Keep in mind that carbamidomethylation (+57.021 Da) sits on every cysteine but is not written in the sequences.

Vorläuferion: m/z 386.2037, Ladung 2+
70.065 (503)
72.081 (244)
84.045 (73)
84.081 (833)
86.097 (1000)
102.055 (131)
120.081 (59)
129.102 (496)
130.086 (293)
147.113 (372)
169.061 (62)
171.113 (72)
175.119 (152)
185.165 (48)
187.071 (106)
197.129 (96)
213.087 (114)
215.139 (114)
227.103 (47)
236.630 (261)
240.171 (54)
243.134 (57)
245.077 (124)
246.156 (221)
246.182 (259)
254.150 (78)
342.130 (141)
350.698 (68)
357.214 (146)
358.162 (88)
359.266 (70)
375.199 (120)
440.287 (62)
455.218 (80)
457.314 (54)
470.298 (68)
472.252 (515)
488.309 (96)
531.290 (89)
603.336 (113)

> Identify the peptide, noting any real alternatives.
N(+0.98)EPLAAR
Posterior probability: 99%

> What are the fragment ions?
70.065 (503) imm. P
72.081 (244) ?
84.045 (73) imm. E-H2O
84.081 (833) ?
86.097 (1000) imm. L/I
102.055 (131) imm. E
120.081 (59) ?
129.102 (496) ?
130.086 (293) ?
147.113 (372) ?
169.061 (62) ?
171.113 (72) ?
175.119 (152) y1+
185.165 (48) ?
187.071 (106) ?
197.129 (96) ?
213.087 (114) ?
215.139 (114) ?
227.103 (47) ?
236.630 (261) ?
240.171 (54) ?
243.134 (57) ?
245.077 (124) b2+
246.156 (221) y2+
246.182 (259) ?
254.150 (78) ?
342.130 (141) b3+
350.698 (68) ?
357.214 (146) ?
358.162 (88) ?
359.266 (70) ?
375.199 (120) ?
440.287 (62) ?
455.218 (80) b4+
457.314 (54) ?
470.298 (68) ?
472.252 (515) ?
488.309 (96) ?
531.290 (89) ?
603.336 (113) ?

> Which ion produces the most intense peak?
m/z 86.097 represents imm. L/I, namely the immonium ion of leucine or isoleucine.

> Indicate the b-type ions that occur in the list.
b2, b3 and b4.

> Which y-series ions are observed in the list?
y1 and y2.